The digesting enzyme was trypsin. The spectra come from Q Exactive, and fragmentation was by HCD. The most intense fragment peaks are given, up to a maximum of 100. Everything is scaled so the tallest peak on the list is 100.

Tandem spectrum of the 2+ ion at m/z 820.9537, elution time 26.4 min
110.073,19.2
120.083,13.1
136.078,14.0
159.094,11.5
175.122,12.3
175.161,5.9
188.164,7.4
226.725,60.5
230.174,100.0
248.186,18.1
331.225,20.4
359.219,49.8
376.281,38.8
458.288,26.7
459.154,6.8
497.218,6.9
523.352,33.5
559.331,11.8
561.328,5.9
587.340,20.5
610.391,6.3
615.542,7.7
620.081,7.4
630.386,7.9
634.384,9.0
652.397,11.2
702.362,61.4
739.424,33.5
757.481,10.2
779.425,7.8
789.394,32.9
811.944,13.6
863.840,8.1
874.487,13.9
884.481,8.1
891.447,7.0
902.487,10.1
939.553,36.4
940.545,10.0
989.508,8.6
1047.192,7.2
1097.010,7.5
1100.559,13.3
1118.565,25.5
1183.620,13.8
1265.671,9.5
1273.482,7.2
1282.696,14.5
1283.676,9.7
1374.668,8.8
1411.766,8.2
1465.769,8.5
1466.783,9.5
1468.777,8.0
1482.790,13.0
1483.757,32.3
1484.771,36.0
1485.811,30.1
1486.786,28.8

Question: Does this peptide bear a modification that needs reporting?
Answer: Yes, the peptide carries a TMT 6/10/11-plex tag on the N-terminus, deamidation on N4 and a TMT 6/10/11-plex tag on K10.

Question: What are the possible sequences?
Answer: [TMT6plex]-EVEN[Deamidated]SISEFK[TMT6plex]
How sure: 99%

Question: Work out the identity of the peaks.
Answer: 120.083 is imm F, 230.174 is intact tag, 331.225 is a1, 359.219 is b1, 376.281 is y1, 458.288 is b2, 523.352 is y2, 559.331 is a3, 587.340 is b3, 634.384 is y3-H2O, 652.397 is y3, 702.362 is b4, 739.424 is y4, 789.394 is b5, 811.944 is p-H2O^2+, 874.487 is a6, 884.481 is b6-H2O, 902.487 is b6, 939.553 is y6, 940.545 is y6 iso1, 989.508 is b7, 1100.559 is b8-H2O, 1118.565 is b8, 1183.620 is y8, 1265.671 is y9-NH3, 1282.696 is y9

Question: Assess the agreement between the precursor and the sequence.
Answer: The error is +13.3 ppm, given a calculated m/z of 820.9428.

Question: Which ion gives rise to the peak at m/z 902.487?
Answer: mz=902.487; ion=b6; description=the first 6 residues (EVENSI), charge 1+

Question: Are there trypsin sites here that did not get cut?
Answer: Missed sites: 0.

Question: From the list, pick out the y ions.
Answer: y1, y2, y3, y4, y6, y8 and y9.